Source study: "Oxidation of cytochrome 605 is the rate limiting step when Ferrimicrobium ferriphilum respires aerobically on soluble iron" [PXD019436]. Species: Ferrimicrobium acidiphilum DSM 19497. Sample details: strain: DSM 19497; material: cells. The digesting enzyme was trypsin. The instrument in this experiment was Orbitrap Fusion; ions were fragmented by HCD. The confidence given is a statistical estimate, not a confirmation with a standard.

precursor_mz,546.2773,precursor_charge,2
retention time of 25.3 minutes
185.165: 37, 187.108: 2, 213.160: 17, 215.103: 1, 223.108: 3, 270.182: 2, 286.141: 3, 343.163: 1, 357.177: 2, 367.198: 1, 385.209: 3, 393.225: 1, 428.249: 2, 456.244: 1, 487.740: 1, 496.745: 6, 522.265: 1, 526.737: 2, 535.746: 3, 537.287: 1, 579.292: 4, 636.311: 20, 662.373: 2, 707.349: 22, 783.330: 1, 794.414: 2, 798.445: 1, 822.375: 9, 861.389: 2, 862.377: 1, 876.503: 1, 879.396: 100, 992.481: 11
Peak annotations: y3 at 393.23; y4 at 522.27; y5 at 579.29; y6 at 636.31; y7 at 707.35; y8 at 822.38; y9 at 879.40; y10 at 992.48; y10^2 at 496.75; b2 at 213.16; b3 at 270.18; b4 at 385.21; b5 at 456.24; y9-18 at 861.39; y9-17 at 862.38; y10-18^2 at 487.74; b4-18 at 367.20; a2 at 185.17; a5 at 428.25; int(LGD) at 286.14; int(LGDA) at 357.18
First choice: VLGDAGGEFAR, probability 99%
Elemental formula: C47H74N14O16; Theoretical neutral mass: 1090.5407 Da; Mass error: -0.6 ppm; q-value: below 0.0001; Measured neutral mass: 1090.540 Da